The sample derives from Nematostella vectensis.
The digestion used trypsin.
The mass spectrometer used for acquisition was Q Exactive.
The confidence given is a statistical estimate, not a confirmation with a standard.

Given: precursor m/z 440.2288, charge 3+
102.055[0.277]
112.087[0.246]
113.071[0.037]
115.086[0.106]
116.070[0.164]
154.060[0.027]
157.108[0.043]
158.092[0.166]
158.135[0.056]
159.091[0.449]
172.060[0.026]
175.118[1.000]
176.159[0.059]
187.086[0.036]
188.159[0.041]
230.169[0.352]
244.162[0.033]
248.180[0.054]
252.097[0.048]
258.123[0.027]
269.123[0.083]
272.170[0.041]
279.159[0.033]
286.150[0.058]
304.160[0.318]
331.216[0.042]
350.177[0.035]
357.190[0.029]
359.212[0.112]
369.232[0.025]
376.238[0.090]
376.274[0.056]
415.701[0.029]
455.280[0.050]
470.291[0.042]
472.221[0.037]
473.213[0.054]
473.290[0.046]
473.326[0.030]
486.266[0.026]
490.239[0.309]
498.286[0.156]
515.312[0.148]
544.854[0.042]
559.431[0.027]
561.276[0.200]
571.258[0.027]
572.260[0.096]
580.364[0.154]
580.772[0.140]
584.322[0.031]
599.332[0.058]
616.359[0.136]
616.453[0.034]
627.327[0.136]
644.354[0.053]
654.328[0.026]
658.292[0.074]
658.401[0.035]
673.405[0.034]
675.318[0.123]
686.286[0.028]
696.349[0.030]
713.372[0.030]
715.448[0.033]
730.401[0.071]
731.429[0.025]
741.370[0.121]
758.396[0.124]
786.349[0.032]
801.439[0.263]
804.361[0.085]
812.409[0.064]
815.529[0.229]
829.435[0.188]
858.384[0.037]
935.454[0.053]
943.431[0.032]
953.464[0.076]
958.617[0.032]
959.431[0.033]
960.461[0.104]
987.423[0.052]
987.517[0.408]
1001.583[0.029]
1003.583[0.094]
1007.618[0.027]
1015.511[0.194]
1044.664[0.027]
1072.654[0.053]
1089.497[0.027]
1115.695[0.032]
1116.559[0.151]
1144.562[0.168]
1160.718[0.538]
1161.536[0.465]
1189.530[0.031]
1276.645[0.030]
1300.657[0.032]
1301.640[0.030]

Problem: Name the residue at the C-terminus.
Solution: That is arginine (R).

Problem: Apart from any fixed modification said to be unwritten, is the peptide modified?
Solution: Yes. Present: a TMT 6/10/11-plex tag on the N-terminus.

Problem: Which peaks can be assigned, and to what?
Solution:
y1 175.118
y2 304.160
y3 490.239
y4 561.276
y5 675.318
y6 804.361
y7 960.461
b1 359.212
b2 515.312
b3 644.354
b4 758.396
b5 829.435
b6 1015.511
b7 1144.562
y1-H2O 157.108
y1-NH3 158.092
y2-H2O 286.150
y3-NH3 473.213
y5-NH3 658.292
y6-H2O 786.349
y7-NH3 943.431
b2-NH3 498.286
b3-NH3 627.327
b4-NH3 741.370
b5-NH3 812.409
a1 331.216
a3 616.359
a4 730.401
a5 801.439
a6 987.517
a7 1116.559
internal AW 258.123
immonium E 102.055
immonium R-NH3 112.087
immonium W 159.091
intact tag 230.169

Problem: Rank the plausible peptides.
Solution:
  (tmt)-ERENAWER: 99%

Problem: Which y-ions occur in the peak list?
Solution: y1, y2, y3, y4, y5, y6 and y7.

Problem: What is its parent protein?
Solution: Uncharacterized protein (NEMVEDRAFT_v1g220176, A7SZY7), residues 7 to 14.

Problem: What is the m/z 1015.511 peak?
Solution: The ion at m/z 1015.511 is b6, corresponding to the first 6 residues (ERENAW), charge 1+.

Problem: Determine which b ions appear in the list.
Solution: b1, b2, b3, b4, b5, b6 and b7.